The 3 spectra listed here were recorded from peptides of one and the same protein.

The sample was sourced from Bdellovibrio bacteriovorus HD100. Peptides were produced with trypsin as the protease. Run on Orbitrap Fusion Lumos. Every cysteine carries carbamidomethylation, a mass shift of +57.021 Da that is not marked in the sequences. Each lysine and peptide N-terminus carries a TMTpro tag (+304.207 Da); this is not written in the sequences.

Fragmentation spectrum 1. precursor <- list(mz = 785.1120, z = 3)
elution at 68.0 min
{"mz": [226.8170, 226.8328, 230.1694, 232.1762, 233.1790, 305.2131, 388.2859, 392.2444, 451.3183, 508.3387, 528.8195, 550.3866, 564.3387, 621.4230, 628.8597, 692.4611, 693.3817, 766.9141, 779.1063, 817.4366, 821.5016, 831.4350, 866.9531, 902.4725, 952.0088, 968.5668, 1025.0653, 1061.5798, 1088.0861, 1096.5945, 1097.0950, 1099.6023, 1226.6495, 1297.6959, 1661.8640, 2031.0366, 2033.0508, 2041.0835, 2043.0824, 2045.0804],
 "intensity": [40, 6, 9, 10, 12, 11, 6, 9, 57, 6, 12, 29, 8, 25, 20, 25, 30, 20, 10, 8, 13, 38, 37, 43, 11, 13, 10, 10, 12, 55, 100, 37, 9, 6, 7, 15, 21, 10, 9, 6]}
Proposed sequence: SMTKAEEFEAAVK 0.99
Identified fragments: 305.2131 (intact tag), 392.2444 (b1), 451.3183 (y1), 528.8195 (b4++), 550.3866 (y2), 564.3387 (b5++), 621.4230 (y3), 628.8597 (b6++), 692.4611 (y4), 693.3817 (b7++), 766.9141 (b8++), 779.1063 (precursor-H2O+++), 821.5016 (y5), 831.4350 (b9++), 866.9531 (b10++), 902.4725 (b11++), 952.0088 (b12++), 968.5668 (y6), 1226.6495 (y8), 1297.6959 (y9), 1661.8640 (b9)

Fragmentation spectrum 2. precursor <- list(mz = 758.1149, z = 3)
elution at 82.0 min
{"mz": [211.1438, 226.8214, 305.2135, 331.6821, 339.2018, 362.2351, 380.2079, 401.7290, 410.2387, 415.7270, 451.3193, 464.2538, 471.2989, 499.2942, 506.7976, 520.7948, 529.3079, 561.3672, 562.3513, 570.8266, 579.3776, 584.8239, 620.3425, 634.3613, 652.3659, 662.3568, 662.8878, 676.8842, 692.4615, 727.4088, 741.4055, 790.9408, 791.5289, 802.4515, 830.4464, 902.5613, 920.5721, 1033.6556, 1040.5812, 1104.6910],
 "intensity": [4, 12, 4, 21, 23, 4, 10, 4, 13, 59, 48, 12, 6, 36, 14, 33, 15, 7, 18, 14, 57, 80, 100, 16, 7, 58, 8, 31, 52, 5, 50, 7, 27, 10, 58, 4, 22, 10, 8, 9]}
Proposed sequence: GHYPAPLQALEVIQK 0.99
Identified fragments: 211.1438 (internal PL), 305.2135 (intact tag), 331.6821 (b3++), 339.2018 (internal PLQ), 362.2351 (b1), 380.2079 (b4++), 410.2387 (internal APLQ), 415.7270 (b5++), 451.3193 (y1), 464.2538 (b6++), 471.2989 (a2), 499.2942 (b2), 520.7948 (b7++), 561.3672 (y2-H2O), 562.3513 (y2-NH3), 579.3776 (y2), 584.8239 (b8++), 620.3425 (b9++), 634.3613 (a3), 652.3659 (internal PLQALE), 662.3568 (b3), 676.8842 (b10++), 692.4615 (y3), 741.4055 (b11++), 790.9408 (b12++), 791.5289 (y4), 802.4515 (a5), 830.4464 (b5), 902.5613 (y5-H2O), 920.5721 (y5), 1033.6556 (y6), 1040.5812 (b7), 1104.6910 (y7)

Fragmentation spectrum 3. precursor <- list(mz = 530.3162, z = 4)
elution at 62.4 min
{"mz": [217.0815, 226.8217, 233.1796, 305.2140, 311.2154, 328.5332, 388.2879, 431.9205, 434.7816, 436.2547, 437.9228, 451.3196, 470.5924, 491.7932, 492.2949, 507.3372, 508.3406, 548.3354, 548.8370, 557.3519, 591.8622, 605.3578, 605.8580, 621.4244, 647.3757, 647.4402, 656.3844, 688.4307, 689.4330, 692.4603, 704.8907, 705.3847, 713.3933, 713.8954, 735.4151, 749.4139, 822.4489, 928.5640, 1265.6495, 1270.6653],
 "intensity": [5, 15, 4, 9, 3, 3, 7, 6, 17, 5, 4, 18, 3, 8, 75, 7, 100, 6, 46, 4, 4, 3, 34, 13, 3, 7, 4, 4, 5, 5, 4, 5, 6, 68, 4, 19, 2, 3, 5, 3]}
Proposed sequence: MKDLNTDALGK 0.99
Identified fragments: 217.0815 (internal TD), 305.2140 (intact tag), 311.2154 (y3++), 434.7816 (b2++), 436.2547 (b1), 451.3196 (y1), 492.2949 (b3++), 508.3406 (y2), 548.3354 (internal KD), 548.8370 (b4++), 605.8580 (b5++), 621.4244 (y3), 647.3757 (b6-H2O++), 656.3844 (b6++), 692.4603 (y4), 704.8907 (b7-H2O++), 705.3847 (b7-NH3++), 713.8954 (b7++), 749.4139 (b8++)

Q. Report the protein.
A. enoyl-CoA hydratase (Bd1836, Q6MM12).

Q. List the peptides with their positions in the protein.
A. SMTKAEEFEAAVK (74-86), GHYPAPLQALEVIQK (248-262), MKDLNTDALGK (346-356).

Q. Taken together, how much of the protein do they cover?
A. A total of 39 of 717 residues (5%).